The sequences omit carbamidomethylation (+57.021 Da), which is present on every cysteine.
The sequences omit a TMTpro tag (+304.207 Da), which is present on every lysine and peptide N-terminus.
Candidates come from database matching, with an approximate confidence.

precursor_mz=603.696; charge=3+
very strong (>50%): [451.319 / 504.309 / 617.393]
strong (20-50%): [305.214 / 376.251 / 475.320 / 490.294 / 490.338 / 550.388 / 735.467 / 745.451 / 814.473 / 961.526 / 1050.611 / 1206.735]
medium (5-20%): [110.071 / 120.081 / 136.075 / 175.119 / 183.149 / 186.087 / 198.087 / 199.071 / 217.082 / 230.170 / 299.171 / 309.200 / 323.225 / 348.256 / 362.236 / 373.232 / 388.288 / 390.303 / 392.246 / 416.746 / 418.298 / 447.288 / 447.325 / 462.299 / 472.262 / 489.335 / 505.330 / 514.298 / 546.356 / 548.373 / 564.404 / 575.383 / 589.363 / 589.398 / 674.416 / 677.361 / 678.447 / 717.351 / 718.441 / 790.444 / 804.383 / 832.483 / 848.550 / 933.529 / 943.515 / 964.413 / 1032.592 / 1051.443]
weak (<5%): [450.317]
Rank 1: AAGLQSEIGQVK
How sure: 0.99
Formula: C67[13C]14H139N17[15N]4O24
Calculated monoisotopic mass: 1808.0653 Da
Bonds covered: 11 of 11
Species: Mus musculus
Measured neutral mass: 1808.066 Da
Stretches of unproven order: none
Peak identities: y_1 = 451.319 | y_2 = 550.388 | y_3 = 678.447 | y_4 = 735.467 | y_5 = 848.550 | b_1 = 376.251 | b_2 = 447.288 | b_3 = 504.309 | b_4 = 617.393 | b_5 = 745.451 | b_6 = 832.483 | b_7 = 961.526 | y_4-NH3 = 718.441 | b_6-H2O = 814.473 | b_7-H2O = 943.515 | a_1 = 348.256 | a_4 = 589.398 | a_7 = 933.529 | int. GQ = 186.087 | int. SE-H2O = 199.071 | int. SE = 217.082 | int. GLQ = 299.171 | intact tag = 305.214

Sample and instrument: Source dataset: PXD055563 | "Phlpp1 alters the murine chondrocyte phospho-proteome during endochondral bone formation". The sample was obtained from Mus musculus. Sample conditions: material: chondrocytes; extract: total protein (unenriched); fraction: 06. The proteins were cleaved with trypsin. Spectrometer: Orbitrap Fusion Lumos.